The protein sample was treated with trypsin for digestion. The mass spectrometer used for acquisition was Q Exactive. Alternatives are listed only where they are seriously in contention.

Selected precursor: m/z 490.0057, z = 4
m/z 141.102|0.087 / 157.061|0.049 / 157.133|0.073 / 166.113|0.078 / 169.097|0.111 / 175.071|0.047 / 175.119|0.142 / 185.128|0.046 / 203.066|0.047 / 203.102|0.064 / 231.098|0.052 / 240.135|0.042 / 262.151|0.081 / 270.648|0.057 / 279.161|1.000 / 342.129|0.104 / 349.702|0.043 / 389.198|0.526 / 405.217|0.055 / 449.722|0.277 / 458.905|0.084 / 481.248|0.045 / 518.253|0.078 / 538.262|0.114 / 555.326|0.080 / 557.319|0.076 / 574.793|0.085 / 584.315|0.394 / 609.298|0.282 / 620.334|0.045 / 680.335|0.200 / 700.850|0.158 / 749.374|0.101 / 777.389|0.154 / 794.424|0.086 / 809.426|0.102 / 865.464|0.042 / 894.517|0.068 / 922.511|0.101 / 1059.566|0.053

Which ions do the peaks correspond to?
y1 +R = 175.119 | y2^2 +R = 166.113 | y4 +PE = 557.319 | y4^2 = 279.161 | y7^2 +PED = 449.722 | y8^2 +H = 518.253 | y9^2 +L = 574.793 | b2 +LA = 185.128 | b5 +RQD = 584.315 | b7 +PQ = 809.426 | b7^2 = 405.217 | b8 +L = 922.511 | b9 +H = 1059.566 | b12^2 +PED = 700.850 | b13^2 +P = 749.374 | y4-NH3^2 = 270.648 | a2 = 157.133 | a8 = 894.517 | int(PED) = 342.129

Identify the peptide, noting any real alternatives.
LARQDPQLHPEDPERR
Confidence: very strong, 99%

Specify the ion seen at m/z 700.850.
The ion observed at m/z 700.850 is b12^2. It represents the first 12 residues (LARQDPQLHPED), charge 2+.

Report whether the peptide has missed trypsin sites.
Count: 2. Location: after R3 and R15.

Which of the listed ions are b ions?
b2, b5, b7, b8, b9, b12 and b13.